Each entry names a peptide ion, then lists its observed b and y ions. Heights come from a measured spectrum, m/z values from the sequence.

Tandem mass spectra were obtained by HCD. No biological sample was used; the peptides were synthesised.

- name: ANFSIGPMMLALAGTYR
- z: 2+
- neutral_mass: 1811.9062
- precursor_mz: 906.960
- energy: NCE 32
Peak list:
175.119;90 (y_1)
186.087;240 (b_2)
333.156;110 (b_3)
338.182;30 (y_2)
420.188;110 (b_4)
496.251;80 (y_4)
533.272;20 (b_5)
567.289;80 (y_5)
590.293;20 (b_6)
680.373;90 (y_6)
751.410;160 (y_7)
864.494;130 (y_8)
995.534;100 (y_9)
1126.575;30 (y_10)
1223.628;420 (y_11)
1280.649;999 (y_12)
1393.733;120 (y_13)
1480.765;80 (y_14)

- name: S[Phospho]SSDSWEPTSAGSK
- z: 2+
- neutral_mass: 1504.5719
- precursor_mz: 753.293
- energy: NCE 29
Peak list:
147.113;30 (y_1)
234.145;30 (y_2)
255.038;30 (b_2)
291.166;90 (y_3)
342.070;20 (b_3)
362.203;70 (y_4)
449.235;90 (y_5)
457.097;20 (b_4)
544.129;30 (b_5)
550.283;30 (y_6)
647.336;999 (y_7)
776.378;420 (y_8)
962.458;270 (y_9)
1049.490;270 (y_10)
1164.517;130 (y_11)
1251.549;20 (y_12)

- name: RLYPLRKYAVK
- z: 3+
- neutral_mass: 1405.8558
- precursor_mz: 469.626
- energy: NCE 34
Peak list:
147.113;539 (y_1)
159.113;40 (y_3 2+)
246.181;70 (y_2)
270.192;70 (b_2)
317.218;20 (y_3)
400.250;100 (b_6 2+)
433.256;160 (b_3)
464.298;180 (b_7 2+)
480.282;30 (y_4)
487.811;30 (y_8 2+)
545.830;210 (b_8 2+)
569.343;20 (y_9 2+)
581.348;999 (b_9 2+)
608.377;240 (y_5)
630.882;669 (b_10 2+)
643.393;50 (b_5)
799.494;30 (b_6)
974.615;40 (y_8)

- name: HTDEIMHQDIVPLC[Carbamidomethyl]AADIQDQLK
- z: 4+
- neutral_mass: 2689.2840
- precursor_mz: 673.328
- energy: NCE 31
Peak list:
147.113;80 (y_1)
239.114;30 (b_2)
260.197;50 (y_2)
354.141;10 (b_3)
372.716;20 (y_6 2+)
388.255;50 (y_3)
472.891;20 (b_12 3+)
496.716;40 (b_8 2+)
503.282;100 (y_4)
554.230;450 (b_9 2+)
563.929;10 (b_14 3+)
581.282;20 (y_10 2+)
610.772;629 (b_10 2+)
631.341;210 (y_5)
660.306;999 (b_11 2+)
686.350;20 (y_12 2+)
708.832;120 (b_12 2+)
727.308;20 (b_6)
744.425;180 (y_6)
765.375;140 (b_13 2+)
845.390;30 (b_14 2+)
859.452;280 (y_7)
864.367;20 (b_7)
880.908;10 (b_15 2+)
930.489;200 (y_8)
973.940;10 (b_17 2+)
1001.526;180 (y_9)
1107.452;20 (b_9)
1161.557;60 (y_10)
1220.536;50 (b_10)
1319.605;150 (b_11)

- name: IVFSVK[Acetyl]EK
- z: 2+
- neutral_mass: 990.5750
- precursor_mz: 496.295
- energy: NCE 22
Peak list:
213.160;450 (b_2)
360.228;30 (b_3)
390.219;110 (y_6 2+)
439.753;20 (y_7 2+)
446.261;40 (y_3)
447.260;10 (b_4)
545.329;30 (y_4)
632.361;120 (y_5)
779.430;999 (y_6)
878.498;80 (y_7)

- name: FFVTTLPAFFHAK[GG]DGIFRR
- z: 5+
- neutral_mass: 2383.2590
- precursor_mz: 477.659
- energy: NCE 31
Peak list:
175.119;100 (y_1)
295.144;330 (b_2)
324.701;320 (y_5 2+)
382.214;10 (y_6 2+)
394.213;110 (b_3)
405.223;190 (y_9 3+)
454.246;100 (y_10 3+)
495.260;40 (b_4)
503.269;330 (y_11 3+)
526.948;470 (y_12 3+)
538.802;350 (y_8 2+)
559.299;999 (y_13 3+)
596.308;60 (b_5)
607.331;559 (y_9 2+)
648.394;140 (y_5)
680.865;549 (y_10 2+)
697.381;10 (y_17 3+)
737.390;10 (b_18 3+)
754.399;649 (y_11 2+)
789.918;539 (y_12 2+)
838.444;60 (y_13 2+)

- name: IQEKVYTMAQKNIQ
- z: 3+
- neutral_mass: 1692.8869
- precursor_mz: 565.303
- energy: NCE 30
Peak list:
147.076;999 (y_1)
242.150;400 (b_2)
260.160;150 (y_2)
315.682;40 (y_5 2+)
351.201;90 (y_6 2+)
371.193;150 (b_3)
374.203;60 (y_3)
381.213;20 (b_6 2+)
416.721;50 (y_7 2+)
431.737;100 (b_7 2+)
497.257;30 (b_8 2+)
499.287;60 (b_4)
502.298;370 (y_4)
532.776;30 (b_9 2+)
596.805;20 (b_10 2+)
598.356;170 (b_5)
630.357;400 (y_5)
660.853;40 (b_11 2+)
662.358;60 (y_11 2+)
701.394;659 (y_6)
717.874;380 (b_12 2+)
726.879;200 (y_12 2+)
761.419;140 (b_6)
774.416;130 (b_13 2+)
790.909;100 (y_13 2+)
832.435;190 (y_7)
862.467;250 (b_7)
933.482;140 (y_8)
993.507;80 (b_8)
1064.544;40 (b_9)
1096.546;70 (y_9)
1192.603;50 (b_10)
1195.614;40 (y_10)

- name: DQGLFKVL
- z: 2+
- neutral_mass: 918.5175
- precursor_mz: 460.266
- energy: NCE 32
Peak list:
132.102;999 (y_1)
231.170;218 (y_2)
244.093;963 (b_2)
301.114;781 (b_3)
310.213;36 (y_5 2+)
359.265;581 (y_3)
414.198;218 (b_4)
506.334;363 (y_4)
561.267;109 (b_5)
619.418;36 (y_5)
676.439;345 (y_6)
689.362;18 (b_6)
788.430;164 (b_7)

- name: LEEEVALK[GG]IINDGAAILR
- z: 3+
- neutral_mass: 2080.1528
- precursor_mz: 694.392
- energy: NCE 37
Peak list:
175.119;240 (y_1)
243.134;480 (b_2)
288.203;100 (y_2)
372.177;180 (b_3)
401.287;70 (y_3)
472.324;140 (y_4)
501.219;100 (b_4)
543.361;100 (y_5)
600.288;40 (b_5)
600.383;869 (y_6)
649.383;70 (y_11 2+)
671.325;100 (b_6)
715.410;370 (y_7)
784.409;70 (b_7)
829.453;999 (y_8)
942.537;949 (y_9)
1026.547;40 (b_8)
1055.621;749 (y_10)
1297.759;190 (y_11)
1410.843;60 (y_12)
1481.880;40 (y_13)

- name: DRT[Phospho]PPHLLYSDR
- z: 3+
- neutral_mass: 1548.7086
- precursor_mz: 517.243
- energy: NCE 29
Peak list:
175.119;340 (y_1)
272.135;30 (b_2)
290.146;40 (y_2)
377.178;110 (y_3)
383.708;20 (y_6 2+)
392.661;709 (b_6 2+)
449.203;330 (b_7 2+)
452.238;250 (y_7 2+)
453.149;310 (b_3)
500.764;100 (y_8 2+)
505.745;130 (b_8 2+)
540.241;669 (y_4)
549.291;829 (y_9 2+)
550.202;30 (b_4)
647.255;50 (b_5)
653.325;999 (y_5)
688.306;80 (b_11 2+)
766.409;609 (y_6)
784.314;150 (b_6)
903.468;110 (y_7)
1000.521;40 (y_8)

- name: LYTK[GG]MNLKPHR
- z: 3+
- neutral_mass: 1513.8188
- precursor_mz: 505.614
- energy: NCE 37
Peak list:
175.119;260 (y_1)
205.119;20 (y_3 2+)
269.166;30 (y_4 2+)
277.155;50 (b_2)
312.178;70 (y_2)
382.730;30 (y_6 2+)
409.231;999 (y_3)
448.250;50 (y_7 2+)
537.326;210 (y_4)
569.319;90 (y_8 2+)
602.331;30 (b_9 2+)
619.843;160 (y_9 2+)
620.340;90 (b_4)
650.410;110 (y_5)
701.375;50 (y_10 2+)
764.453;280 (y_6)
865.424;10 (b_6)
895.493;430 (y_7)
1137.631;40 (y_8)

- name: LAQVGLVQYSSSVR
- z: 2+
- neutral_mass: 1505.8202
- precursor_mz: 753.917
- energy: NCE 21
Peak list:
175.119;160 (y_1)
313.187;919 (b_3)
412.255;490 (b_4)
448.251;280 (y_4)
469.277;280 (b_5)
535.283;300 (y_5)
582.361;529 (b_6)
661.857;559 (y_12 2+)
681.429;460 (b_7)
697.375;110 (y_13 2+)
698.347;470 (y_6)
826.405;809 (y_7)
925.474;549 (y_8)
972.551;110 (b_9)
1038.558;290 (y_9)
1095.579;999 (y_10)
1194.648;420 (y_11)